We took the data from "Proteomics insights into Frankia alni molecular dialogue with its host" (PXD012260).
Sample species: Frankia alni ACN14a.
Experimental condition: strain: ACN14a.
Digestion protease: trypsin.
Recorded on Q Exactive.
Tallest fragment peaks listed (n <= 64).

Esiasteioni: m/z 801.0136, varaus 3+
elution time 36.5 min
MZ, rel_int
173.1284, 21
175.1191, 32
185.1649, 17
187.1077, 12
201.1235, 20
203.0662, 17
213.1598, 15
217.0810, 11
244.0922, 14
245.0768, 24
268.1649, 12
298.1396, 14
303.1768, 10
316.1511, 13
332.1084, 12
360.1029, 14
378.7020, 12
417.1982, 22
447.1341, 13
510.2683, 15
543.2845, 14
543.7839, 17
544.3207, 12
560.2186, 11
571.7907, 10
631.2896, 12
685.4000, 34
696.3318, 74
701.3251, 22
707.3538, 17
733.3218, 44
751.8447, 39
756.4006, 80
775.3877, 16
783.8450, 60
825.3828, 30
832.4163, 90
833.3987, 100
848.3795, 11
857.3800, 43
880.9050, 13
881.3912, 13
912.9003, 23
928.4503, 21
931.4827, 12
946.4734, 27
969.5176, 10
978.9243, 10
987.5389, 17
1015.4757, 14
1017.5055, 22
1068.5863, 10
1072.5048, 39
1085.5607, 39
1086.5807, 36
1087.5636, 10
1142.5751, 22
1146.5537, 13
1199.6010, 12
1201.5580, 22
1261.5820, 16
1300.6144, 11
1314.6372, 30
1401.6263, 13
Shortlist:
1) LSDEDQFTGM[Oxidation]DEALHGETAYR	high
Chemical formula: C100H149N27O40S
Monoisotopic mass: 2400.0176 Da
Error: +0.6 ppm
Bonds covered: 15 of 20
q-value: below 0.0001
Protein match: Ammonium transporter (amtB, Q0RS93)
Order not fixed by the main ion series: L1-S2, G9-M10, G16-E17, T18-Y20
Marked peaks: 173.1284 a2; 175.1191 y1; 201.1235 b2; 203.0662 internal SD; 217.0810 internal DE-CO; 244.0922 internal DQ; 245.0768 internal DE; 298.1396 b3-H2O; 316.1511 b3; 332.1084 internal SDE; 360.1029 internal DED; 417.1982 y7^2; 447.1341 internal SDED; 510.2683 y4; 560.2186 b5; 631.2896 y11^2; 696.3318 y6; 701.3251 y13-CH4SO^2; 733.3218 y13^2; 751.8447 y14-CH4SO^2; 783.8450 y14^2; 825.3828 y15-CH4SO^2; 848.3795 y15-H2O^2; 857.3800 y15^2; 912.9003 y16-NH3^2; 946.4734 y8; 978.9243 y17^2; 1017.5055 y9; 1146.5537 y10; 1261.5820 y11